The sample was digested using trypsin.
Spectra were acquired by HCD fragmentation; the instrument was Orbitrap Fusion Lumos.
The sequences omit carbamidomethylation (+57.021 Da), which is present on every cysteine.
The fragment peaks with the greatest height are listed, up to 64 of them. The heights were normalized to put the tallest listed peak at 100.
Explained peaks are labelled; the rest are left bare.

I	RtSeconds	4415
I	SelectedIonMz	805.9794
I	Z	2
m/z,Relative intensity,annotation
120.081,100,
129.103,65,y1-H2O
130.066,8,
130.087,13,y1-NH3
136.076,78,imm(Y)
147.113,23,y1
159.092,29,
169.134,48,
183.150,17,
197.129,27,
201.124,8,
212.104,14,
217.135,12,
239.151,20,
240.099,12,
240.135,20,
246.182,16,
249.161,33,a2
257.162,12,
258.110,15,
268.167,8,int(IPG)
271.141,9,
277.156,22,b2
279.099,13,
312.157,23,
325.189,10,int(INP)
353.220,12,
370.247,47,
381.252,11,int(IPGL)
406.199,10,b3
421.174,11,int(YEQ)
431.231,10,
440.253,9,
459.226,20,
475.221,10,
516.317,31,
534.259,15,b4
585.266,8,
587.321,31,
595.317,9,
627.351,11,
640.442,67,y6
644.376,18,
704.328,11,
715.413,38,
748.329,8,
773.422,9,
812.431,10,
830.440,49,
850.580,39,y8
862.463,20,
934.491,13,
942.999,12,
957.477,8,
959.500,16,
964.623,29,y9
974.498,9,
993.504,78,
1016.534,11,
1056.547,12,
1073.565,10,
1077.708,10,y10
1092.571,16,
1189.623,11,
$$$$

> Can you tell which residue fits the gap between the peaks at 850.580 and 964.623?
The interval measures 114.043 and matches asparagine (N), residue mass 114.043.

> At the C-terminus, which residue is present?
K (lysine).

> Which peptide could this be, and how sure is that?
LYEQINPIPGLILK [99%]